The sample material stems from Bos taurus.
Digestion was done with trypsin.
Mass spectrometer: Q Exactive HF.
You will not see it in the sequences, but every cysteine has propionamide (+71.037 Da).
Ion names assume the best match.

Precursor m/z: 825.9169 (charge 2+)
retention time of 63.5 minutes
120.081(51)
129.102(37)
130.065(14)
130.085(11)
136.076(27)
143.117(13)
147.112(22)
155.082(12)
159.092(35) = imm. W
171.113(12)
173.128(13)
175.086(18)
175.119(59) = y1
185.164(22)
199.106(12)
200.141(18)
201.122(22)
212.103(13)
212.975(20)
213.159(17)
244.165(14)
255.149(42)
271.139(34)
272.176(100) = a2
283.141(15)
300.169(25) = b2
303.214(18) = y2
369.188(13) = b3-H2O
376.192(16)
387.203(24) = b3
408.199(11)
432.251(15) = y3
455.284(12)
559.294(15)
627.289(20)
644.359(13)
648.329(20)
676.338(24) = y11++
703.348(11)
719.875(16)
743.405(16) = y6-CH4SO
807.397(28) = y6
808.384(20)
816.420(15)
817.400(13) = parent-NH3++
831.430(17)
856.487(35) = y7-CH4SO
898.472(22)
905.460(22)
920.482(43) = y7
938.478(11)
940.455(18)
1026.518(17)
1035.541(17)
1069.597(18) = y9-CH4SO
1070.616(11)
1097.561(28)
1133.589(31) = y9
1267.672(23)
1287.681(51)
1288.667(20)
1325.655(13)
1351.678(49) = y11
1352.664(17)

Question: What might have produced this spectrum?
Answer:
- WLSMNVLM[+15.9949]LDEKR: very high, 99%

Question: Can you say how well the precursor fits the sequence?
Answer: A theoretical m/z of 825.9207 puts the error at -4.7 ppm.

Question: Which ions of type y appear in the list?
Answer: y1, y2, y3, y6, y7, y9 and y11.

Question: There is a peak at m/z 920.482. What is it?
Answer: The annotation at m/z 920.482 is y7, which stands for the last 7 residues (LMLDEKR), charge 1+.

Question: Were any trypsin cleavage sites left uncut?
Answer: The number of missed sites is 1: after K12.